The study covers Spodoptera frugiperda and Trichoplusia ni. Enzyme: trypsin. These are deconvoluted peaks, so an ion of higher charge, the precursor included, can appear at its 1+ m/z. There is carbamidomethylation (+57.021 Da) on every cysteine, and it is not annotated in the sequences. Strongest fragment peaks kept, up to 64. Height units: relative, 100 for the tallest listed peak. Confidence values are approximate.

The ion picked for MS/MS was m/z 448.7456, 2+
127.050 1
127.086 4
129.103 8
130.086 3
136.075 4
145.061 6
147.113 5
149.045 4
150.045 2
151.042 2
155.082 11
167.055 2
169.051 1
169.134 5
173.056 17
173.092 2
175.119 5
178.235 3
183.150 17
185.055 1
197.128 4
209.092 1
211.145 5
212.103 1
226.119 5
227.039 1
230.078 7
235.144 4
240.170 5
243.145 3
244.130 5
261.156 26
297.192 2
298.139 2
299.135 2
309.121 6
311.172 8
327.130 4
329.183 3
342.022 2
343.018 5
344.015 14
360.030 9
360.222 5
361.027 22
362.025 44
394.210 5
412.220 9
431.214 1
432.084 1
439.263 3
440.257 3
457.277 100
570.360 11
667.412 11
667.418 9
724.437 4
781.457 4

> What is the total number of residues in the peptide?
Peptide length = 9 residues.

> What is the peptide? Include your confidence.
N[Deamidated]GGPIPVNK
ID confidence: firm

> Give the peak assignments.
y4: 457.277
y2: 261.156
int. PI-28: 183.150
b2: 173.056
int. GP: 155.082
y5: 570.360
y6: 667.412
int. PVN: 311.172
y1-18: 129.103
b3: 230.078
a2: 145.061
b4-18: 309.121
y2-17: 244.130
y3: 360.222
int. PI: 211.145
y1: 147.113
int. PV-28: 169.134
y8: 781.457
int. PV: 197.128
b4: 327.130
int. GP-28: 127.086
y7: 724.437
y2-18: 243.145
y4-18: 439.263
y1-17: 130.086
a4: 299.135
int. GGP: 212.103

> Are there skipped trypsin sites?
No site was missed.

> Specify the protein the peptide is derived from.
Heparan-alpha-glucosaminide N-acetyltransferase-like (LOC113494320, A0A7E5VJE3, Trichoplusia ni), residues 467 to 475.